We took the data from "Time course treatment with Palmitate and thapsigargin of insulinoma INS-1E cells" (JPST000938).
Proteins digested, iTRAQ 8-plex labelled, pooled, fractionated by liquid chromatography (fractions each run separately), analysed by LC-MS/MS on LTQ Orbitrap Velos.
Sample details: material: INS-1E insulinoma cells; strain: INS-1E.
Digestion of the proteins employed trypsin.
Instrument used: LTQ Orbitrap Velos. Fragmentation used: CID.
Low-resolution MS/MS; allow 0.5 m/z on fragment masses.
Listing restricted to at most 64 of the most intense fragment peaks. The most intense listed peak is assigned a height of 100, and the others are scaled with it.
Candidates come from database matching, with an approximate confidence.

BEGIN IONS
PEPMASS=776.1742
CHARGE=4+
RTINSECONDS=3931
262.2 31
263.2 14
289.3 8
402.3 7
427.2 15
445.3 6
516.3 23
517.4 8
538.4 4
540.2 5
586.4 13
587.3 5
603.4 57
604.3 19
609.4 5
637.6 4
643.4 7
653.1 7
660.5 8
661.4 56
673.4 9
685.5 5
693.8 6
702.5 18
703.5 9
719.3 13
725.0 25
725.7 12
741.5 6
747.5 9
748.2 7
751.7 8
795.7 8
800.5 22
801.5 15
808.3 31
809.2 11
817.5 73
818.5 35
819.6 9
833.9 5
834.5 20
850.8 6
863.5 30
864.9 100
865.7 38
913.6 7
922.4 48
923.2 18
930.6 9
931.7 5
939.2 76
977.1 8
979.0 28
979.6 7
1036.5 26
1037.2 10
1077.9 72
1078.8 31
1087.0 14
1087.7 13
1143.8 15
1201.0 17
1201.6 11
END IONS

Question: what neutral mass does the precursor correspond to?
Subtract 1.00728 from the m/z and multiply the result by 4: 3100.668 Da.

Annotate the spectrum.
y2	289.3
y3	402.3
y4	516.3
y5	603.4
y6	702.5
y7	817.5
y8	930.6
b9²⁺	637.6
b11²⁺	751.7
b12²⁺	808.3
b13²⁺	864.9
b14²⁺	922.4
b15²⁺	979.0
b16²⁺	1036.5
b17²⁺	1087.0
b19²⁺	1201.0
y5-NH3	586.4
y7-NH3	800.5
b17-H2O²⁺	1077.9
y4 M+1	517.4
y5-NH3 M+1	587.3
y5 M+1	604.3
y6 M+1	703.5
y7 M+1	818.5
y8 M+1	931.7

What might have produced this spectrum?
[iTRAQ8plex]-NLVLTGFSHIDLIDLDTIDVSNLNR
Conf.: high